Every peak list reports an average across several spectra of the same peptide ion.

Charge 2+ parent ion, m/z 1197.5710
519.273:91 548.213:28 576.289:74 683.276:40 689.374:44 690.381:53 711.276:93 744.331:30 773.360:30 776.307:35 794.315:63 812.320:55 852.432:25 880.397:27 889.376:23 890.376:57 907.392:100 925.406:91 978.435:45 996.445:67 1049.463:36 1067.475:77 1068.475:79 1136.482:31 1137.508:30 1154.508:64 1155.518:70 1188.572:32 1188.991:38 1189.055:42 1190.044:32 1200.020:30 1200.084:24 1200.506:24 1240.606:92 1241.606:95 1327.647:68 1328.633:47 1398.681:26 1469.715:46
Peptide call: ETTDTYTIAASPSFGYLGPSTSK
Confidence in the match: 99%
Mods: none
Elemental formula: C106H160N24O39
Monoisotopic mass: 2393.1275 Da
Share of listed intensity explained: 77%
Labelled peaks:
519.27 → y5
576.29 → y6
689.37 → y7
852.43 → y8
1240.61 → y12
1327.65 → y13
1398.68 → y14
1469.72 → y15
548.21 → b5
711.28 → b6
812.32 → b7
925.41 → b8
996.45 → b9
1067.48 → b10
1154.51 → b11
794.32 → b7-18
907.39 → b8-18
978.44 → b9-18
1049.46 → b10-18
1136.48 → b11-18
683.28 → a6
1189.06 → precursor-17^2
1068.48 → b10 isotope
1155.52 → b11 isotope
1241.61 → y12 isotope
1328.63 → y13 isotope

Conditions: The material is from Zea mays. Precursors were fragmented using CID.